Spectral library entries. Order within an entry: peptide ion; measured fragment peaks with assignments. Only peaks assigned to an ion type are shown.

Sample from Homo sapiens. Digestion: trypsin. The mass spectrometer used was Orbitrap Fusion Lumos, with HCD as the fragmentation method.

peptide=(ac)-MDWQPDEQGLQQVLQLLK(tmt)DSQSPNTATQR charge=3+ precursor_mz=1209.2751
159.0913:100 "Imm-W";
174.0596:8 "b1";
175.1186:13 "y1";
213.0864:8 "PD internal";
230.1693:15 "whole tag";
274.1188:21 "DW-CO internal";
289.0846:10 "b2";
302.1131:23 "DW internal";
315.1449:11 "WQ internal";
447.1711:15 "a3";
475.1657:14 "b3";
576.3167:6 "y5";
781.4055:9 "y12++";
787.4056:21 "y7";
837.9540:11 "y13++";
874.4340:17 "y8";
894.5007:6 "y14++";
958.5106:7 "y15++";
1015.0649:20 "y16++";
1064.5792:7 "y17++";
1089.5266:31 "y10";
1128.6320:13 "y18++";
1192.6558:16 "y19++";
1204.5721:9 "y11";
1277.7067:22 "y21++";
1397.7554:7 "y23-NH3++";
1503.8079:8 "y25-NH3++";
1512.2980:32 "y25++"
Posterior probability: 99%